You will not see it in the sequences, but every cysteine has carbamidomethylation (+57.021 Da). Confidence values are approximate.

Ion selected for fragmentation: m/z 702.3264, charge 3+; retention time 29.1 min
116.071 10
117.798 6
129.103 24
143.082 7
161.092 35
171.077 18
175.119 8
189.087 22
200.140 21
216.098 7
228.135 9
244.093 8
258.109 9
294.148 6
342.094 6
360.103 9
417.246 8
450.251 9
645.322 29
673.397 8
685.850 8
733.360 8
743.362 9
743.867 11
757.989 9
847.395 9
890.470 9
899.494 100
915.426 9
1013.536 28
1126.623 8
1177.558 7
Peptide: TSSTNEDEDLNPEQKIER (99%)
Mods: none | Calculated mass: 2103.9556 Da | Share of listed intensity explained: 74% | Bond coverage: 10 of 17 | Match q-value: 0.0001 | Organism: Homo sapiens | Stretches of unproven order: T1-S2, T4-E6, E8-D9, P12-E13, Q14-K15, I16-E17
Matched peaks: [(161.092, "a2"), (171.077, "b2-H2O"), (175.119, "y1"), (189.087, "b2"), (200.140, "int(LN-CO)"), (216.098, "int(TN)"), (228.135, "int(LN)"), (244.093, "int(NE)"), (258.109, "b3-H2O"), (342.094, "int(DED-H2O)"), (360.103, "int(DED)"), (417.246, "y3"), (450.251, "y7 2+"), (673.397, "y5"), (685.850, "y11 2+"), (743.362, "y12 2+"), (743.867, "y12 2+ isotope"), (899.494, "y7"), (915.426, "y15 2+"), (1013.536, "y8"), (1126.623, "y9")]

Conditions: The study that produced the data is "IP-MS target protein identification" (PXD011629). Experimental condition: material: SDS-PAGE gel band of immunoprecipitate; treatment: immunoprecipitation with monoclonal antibody; extract: antibody pull-down, in-gel digest. Enzyme: trypsin. MS2 fragmentation method: HCD.